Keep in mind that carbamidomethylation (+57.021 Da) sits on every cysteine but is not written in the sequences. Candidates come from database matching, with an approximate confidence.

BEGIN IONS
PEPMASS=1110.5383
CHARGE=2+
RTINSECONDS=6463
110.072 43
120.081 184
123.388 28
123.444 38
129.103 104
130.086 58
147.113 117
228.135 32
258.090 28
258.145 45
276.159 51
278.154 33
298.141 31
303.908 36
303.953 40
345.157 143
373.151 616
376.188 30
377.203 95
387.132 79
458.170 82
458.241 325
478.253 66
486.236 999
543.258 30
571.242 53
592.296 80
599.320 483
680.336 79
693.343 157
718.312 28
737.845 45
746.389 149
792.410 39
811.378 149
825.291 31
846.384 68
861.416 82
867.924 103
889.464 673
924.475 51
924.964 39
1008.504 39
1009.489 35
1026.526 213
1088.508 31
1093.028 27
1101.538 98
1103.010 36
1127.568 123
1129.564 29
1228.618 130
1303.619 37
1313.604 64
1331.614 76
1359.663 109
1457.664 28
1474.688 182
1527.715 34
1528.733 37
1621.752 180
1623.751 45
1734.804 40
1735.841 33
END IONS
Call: [Gln->pyro-Glu]-QNFLLFDMTTHPVTNTTEK, 0.99
Modified residues: cyclisation to pyroglutamate on the N-terminus
Chemical formula: C99H150N24O32S
Theoretical neutral mass: 2219.0569 Da
Error: +2.3 ppm
Cleavages seen: 16 of 18
Taxon: Mus musculus
Annotated peaks: 110.07 is immonium H, 120.08 is immonium F, 129.10 is y1-18, 130.09 is y1-17, 147.11 is y1, 258.15 is y2-18, 276.16 is y2, 345.16 is a3, 373.15 is b3, 376.19 is LFD internal, 377.20 is y3, 458.24 is a4, 478.25 is y4, 486.24 is b4, 592.30 is y5, 599.32 is b5, 680.34 is y12^2+, 693.34 is y6, 737.85 is y13^2+, 746.39 is b6, 792.41 is y7, 811.38 is y14^2+, 861.42 is b7, 867.92 is y15^2+, 889.46 is y8, 924.48 is y16^2+, 1008.50 is y9-18, 1009.49 is y9-17, 1026.53 is y9, 1101.54 is p-18^2+, 1127.57 is y10, 1228.62 is y11, 1303.62 is a11, 1313.60 is b11-18, 1331.61 is b11, 1359.66 is y12, 1457.66 is y13-17, 1474.69 is y13, 1621.75 is y14

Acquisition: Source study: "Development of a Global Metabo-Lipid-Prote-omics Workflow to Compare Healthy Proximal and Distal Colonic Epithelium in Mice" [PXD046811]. The sample was taken from Mus musculus. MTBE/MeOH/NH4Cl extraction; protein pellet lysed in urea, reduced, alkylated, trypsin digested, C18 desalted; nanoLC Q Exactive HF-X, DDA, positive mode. Sample conditions: genotype: wild type; health: healthy. Digestion was done with trypsin. The mass spectrometer used was Q Exactive HF-X, with HCD as the fragmentation method.